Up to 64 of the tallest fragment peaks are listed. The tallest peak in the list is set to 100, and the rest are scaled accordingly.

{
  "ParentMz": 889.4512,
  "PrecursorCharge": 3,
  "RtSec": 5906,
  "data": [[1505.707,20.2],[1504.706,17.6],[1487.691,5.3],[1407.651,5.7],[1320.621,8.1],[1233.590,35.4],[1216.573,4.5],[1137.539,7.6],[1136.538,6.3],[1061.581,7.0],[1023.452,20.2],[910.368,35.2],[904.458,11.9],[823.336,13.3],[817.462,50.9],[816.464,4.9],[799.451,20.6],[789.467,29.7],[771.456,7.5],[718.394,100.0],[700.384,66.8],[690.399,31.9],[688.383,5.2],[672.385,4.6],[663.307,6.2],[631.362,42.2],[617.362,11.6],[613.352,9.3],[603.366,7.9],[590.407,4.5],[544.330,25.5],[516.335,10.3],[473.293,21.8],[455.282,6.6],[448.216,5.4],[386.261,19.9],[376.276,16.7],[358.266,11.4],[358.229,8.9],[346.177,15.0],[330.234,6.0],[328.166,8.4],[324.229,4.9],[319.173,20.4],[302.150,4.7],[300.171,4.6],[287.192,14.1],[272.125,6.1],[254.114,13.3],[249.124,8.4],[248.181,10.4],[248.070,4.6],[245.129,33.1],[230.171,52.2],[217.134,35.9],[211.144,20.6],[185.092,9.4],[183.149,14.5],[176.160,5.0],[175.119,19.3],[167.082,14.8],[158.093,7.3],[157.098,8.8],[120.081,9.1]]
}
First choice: [+229.1629]-GVSASSVPFTPSSPLLSC[+57.0215]SQEGSR, 99%
PTMs: a TMT 6/10/11-plex tag on the N-terminus and carbamidomethylation on C18
Molecular formula: C110[13C]4H185N30[15N]O40S
Intensity explained: 91%
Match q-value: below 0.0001
Organism: Mus musculus
Precursor neutral mass: 2665.332 Da
Residues the ladder does not order: P8-F9, S19-Q20, G22-S23
Peak labels:
| m/z | ion |
|---|---|
| 718.394 | b(6) |
| 700.384 | b(6)-H2O |
| 230.171 | cleaved tag |
| 817.462 | b(7) |
| 631.362 | b(5) |
| 217.134 | internal PF-CO |
| 1233.590 | y(11) |
| 910.368 | y(8) |
| 245.129 | internal PF |
| 690.399 | a(6) |
| 789.467 | a(7) |
| 544.330 | b(4) |
| 473.293 | b(3) |
| 799.451 | b(7)-H2O |
| 211.144 | internal PL |
| 319.173 | y(3) |
| 1505.707 | y(14) 13C |
| 1023.452 | y(9) |
| 386.261 | b(2) |
| 175.119 | y(1) |
| 1504.706 | y(14) |
| 346.177 | internal PFT |
| 167.082 | internal PS-H2O |
| 183.149 | internal PL-CO |
| 287.192 | b(1) |
| 823.336 | y(7) |
| 254.114 | internal PSS-H2O |
| 358.266 | a(2) |
| 516.335 | a(4) |
| 185.092 | internal PS |
| 613.352 | b(5)-H2O |
| 120.081 | imm F |
| 157.098 | internal PS-CO |
| 249.124 | internal FT |
| 328.166 | internal PFT-H2O |
| 1320.621 | y(12) |
| 603.366 | a(5) |
| 1137.539 | y(10) 13C |
| 158.093 | y(1)-NH3 |
| 1061.581 | b(9) |
| 455.282 | b(3)-H2O |
| 1136.538 | y(10) |
| 663.307 | y(6) |
| 272.125 | internal PSS |
| 1407.651 | y(13) |
| 448.216 | y(4) |
| 1487.691 | y(14)-NH3 |
| 324.229 | internal PLL |
| 302.150 | y(3)-NH3 |
| 248.070 | internal SC[+57.0215] |
| 1216.573 | y(11)-NH3 |

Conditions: The sample derives from Mus musculus. Experimental condition: material: spinal cord, Triton X-100 insoluble fraction; extract: 0.5% Triton X-100 insoluble fraction. The sample was digested using trypsin. Acquired on Orbitrap Fusion Lumos.